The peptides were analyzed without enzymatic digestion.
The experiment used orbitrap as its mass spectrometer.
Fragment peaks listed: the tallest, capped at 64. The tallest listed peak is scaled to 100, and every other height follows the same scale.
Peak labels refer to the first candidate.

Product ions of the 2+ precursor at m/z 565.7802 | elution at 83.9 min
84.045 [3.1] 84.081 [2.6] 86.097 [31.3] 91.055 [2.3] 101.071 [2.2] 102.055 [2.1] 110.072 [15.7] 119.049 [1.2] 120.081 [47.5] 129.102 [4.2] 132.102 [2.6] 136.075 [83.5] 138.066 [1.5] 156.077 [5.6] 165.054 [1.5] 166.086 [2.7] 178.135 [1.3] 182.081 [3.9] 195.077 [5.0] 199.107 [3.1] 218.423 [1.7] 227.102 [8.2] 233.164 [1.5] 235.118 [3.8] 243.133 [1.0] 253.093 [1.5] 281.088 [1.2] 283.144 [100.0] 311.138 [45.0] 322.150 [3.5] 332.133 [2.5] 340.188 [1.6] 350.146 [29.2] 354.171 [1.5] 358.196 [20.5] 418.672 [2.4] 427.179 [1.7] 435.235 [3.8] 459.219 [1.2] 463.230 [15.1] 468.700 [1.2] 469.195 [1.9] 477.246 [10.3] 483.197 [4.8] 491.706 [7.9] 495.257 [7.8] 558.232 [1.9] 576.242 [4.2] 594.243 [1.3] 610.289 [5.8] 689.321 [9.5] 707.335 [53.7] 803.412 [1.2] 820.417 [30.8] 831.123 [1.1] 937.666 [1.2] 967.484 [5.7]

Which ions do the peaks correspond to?
y(1) +L at 132.102, y(3) +PE at 358.196, y(4) +H at 495.257, y(6) +PD at 707.335, y(6)++ at 354.171, y(7) +L at 820.417, y(8) +F at 967.484, b(2) +YF at 311.138, y(2)-H2O at 243.133, y(3)-H2O at 340.188, y(4)-H2O at 477.246, y(6)-H2O at 689.321, a(2) at 283.144, int PE-CO at 199.107, int PE at 227.102, int HP at 235.118, int DH at 253.093, int PDH at 350.146, int LPDH at 463.230, int PDHPE at 576.242, imm(E-H2O) at 84.045, imm(L/I) at 86.097, imm(E) at 102.055, imm(H) at 110.072, imm(F) at 120.081, imm(Y) at 136.075

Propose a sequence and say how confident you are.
{"YFLPDHPEL": "99%"}

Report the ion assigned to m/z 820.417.
m/z 820.417 is due to y(7), that is, the last 7 residues (LPDHPEL), charge 1+.

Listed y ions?
y1, y3, y4, y6, y7 and y8.